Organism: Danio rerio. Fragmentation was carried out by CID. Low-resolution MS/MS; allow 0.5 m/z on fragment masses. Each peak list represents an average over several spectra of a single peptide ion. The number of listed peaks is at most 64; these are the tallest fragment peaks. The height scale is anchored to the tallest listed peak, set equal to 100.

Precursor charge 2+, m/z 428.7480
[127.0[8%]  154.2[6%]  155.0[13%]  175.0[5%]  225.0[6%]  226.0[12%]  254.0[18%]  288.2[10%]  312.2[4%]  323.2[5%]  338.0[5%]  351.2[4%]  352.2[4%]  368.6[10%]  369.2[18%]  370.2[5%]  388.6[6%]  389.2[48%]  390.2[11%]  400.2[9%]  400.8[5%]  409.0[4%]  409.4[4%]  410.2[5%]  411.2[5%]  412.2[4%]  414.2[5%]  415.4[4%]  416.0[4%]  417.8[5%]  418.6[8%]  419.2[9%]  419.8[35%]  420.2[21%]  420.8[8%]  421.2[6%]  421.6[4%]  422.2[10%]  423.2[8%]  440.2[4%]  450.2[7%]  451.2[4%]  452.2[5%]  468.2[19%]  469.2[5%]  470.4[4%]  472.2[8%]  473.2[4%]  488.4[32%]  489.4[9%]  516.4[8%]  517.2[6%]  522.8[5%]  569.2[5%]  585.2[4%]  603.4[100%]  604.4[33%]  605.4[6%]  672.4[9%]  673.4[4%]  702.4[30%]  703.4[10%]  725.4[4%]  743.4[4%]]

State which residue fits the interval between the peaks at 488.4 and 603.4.
The gap comes to 115.0. The residue that fits is aspartate (D), residue mass 115.0.

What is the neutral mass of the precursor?
855.481 Da = 2 × (m/z − 1.00728).

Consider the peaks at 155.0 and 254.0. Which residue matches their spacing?
With a residue mass of 99.1, valine (V) matches the gap of 99.0.

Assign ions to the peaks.
288.2 y2 +LR | 389.2 y3 +T | 488.4 y4 +V | 603.4 y5 +D | 702.4 y6 +V | 400.2 y7^2+ +P | 155.0 b2 +GP | 254.0 b3 +V | 369.2 b4 +D | 468.2 b5 +V | 569.2 b6 +T | 351.2 b4-18 | 450.2 b5-18 | 127.0 a2 | 226.0 a3 | 440.2 a5 | 419.8 prec-18^2+ | 370.2 b4 isotope | 390.2 y3 isotope | 469.2 b5 isotope | 489.4 y4 isotope | 604.4 y5 isotope | 703.4 y6 isotope

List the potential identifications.
GPVDVTLR
Assignment confidence: confident
Next best: none close

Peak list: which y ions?
y2, y3, y4, y5, y6 and y7.

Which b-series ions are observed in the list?
b2, b3, b4, b5 and b6.